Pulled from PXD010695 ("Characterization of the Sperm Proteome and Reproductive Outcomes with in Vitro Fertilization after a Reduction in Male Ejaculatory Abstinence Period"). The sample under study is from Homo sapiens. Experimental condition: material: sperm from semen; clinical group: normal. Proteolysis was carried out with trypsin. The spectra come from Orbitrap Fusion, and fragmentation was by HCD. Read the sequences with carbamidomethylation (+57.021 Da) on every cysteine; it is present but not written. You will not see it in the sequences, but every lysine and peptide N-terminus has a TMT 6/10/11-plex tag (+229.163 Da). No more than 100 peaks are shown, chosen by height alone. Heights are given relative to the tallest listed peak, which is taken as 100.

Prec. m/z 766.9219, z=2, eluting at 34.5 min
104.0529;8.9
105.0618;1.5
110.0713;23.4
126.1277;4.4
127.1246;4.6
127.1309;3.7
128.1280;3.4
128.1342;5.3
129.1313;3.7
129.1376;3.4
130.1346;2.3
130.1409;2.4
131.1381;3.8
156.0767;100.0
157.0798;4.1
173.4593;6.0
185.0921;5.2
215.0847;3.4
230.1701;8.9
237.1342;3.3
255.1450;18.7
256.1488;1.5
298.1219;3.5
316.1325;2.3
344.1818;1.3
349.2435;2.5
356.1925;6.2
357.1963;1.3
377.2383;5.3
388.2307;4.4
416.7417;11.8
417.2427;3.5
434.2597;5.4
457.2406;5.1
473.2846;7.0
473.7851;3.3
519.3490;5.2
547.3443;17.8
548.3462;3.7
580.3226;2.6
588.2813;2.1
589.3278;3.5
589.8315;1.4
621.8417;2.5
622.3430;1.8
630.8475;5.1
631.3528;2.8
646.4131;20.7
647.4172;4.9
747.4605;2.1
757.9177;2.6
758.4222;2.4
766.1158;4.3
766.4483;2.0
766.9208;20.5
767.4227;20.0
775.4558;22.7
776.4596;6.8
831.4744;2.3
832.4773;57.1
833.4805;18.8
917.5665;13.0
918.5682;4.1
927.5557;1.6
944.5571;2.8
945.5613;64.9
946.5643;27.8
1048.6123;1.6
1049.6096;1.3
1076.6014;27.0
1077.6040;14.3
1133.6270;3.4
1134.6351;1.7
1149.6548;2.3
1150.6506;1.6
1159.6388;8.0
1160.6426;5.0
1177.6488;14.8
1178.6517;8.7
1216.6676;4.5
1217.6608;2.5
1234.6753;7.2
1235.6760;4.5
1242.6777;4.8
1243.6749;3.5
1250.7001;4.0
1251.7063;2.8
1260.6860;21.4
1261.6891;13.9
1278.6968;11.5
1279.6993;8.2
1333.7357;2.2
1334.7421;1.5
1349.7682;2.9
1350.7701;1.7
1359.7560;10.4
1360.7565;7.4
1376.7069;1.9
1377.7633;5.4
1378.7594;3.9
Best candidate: FGIVEGLMTTVH
Posterior probability: 0.99
Modified residues: only the fixed ones
Formula: C67[13C]4H114N15[15N]O19S
Share of listed intensity explained: 86%
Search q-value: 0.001
Peak assignments:
m/z 156.0767: y1+
m/z 255.1450: y2+
m/z 356.1925: y3+
m/z 457.2406: y4+
m/z 588.2813: y5+
m/z 377.2383: b1+
m/z 434.2597: b2+
m/z 547.3443: b3+
m/z 646.4131: b4+
m/z 775.4558: b5+
m/z 832.4773: b6+
m/z 945.5613: b7+
m/z 1076.6014: b8+
m/z 1177.6488: b9+
m/z 1278.6968: b10+
m/z 1377.7633: b11+
m/z 237.1342: y2-H2O+
m/z 927.5557: b7-H2O+
m/z 1159.6388: b9-H2O+
m/z 1260.6860: b10-H2O+
m/z 1359.7560: b11-H2O+
m/z 349.2435: a1+
m/z 519.3490: a3+
m/z 747.4605: a5+
m/z 917.5665: a7+
m/z 1048.6123: a8+
m/z 1149.6548: a9+
m/z 1250.7001: a10+
m/z 1349.7682: a11+
m/z 757.9177: parent-H2O++
m/z 766.9208: parent++
m/z 104.0529: imm M
m/z 110.0713: imm H
m/z 230.1701: whole tag
m/z 126.1277: tag reporter
m/z 127.1246: tag reporter
m/z 127.1309: tag reporter
m/z 128.1280: tag reporter
m/z 128.1342: tag reporter
m/z 129.1313: tag reporter
m/z 129.1376: tag reporter
m/z 130.1346: tag reporter
m/z 130.1409: tag reporter
m/z 131.1381: tag reporter
m/z 157.0798: y1+ isotope
m/z 256.1488: y2+ isotope
m/z 357.1963: y3+ isotope
m/z 548.3462: b3+ isotope
m/z 647.4172: b4+ isotope
m/z 758.4222: parent-H2O++ isotope
m/z 767.4227: parent++ isotope
m/z 776.4596: b5+ isotope
m/z 833.4805: b6+ isotope
m/z 918.5682: a7+ isotope
m/z 946.5643: b7+ isotope
m/z 1049.6096: a8+ isotope
m/z 1077.6040: b8+ isotope
m/z 1150.6506: a9+ isotope
m/z 1160.6426: b9-H2O+ isotope
m/z 1178.6517: b9+ isotope
m/z 1251.7063: a10+ isotope
m/z 1261.6891: b10-H2O+ isotope
m/z 1279.6993: b10+ isotope
m/z 1350.7701: a11+ isotope
m/z 1360.7565: b11-H2O+ isotope
m/z 1378.7594: b11+ isotope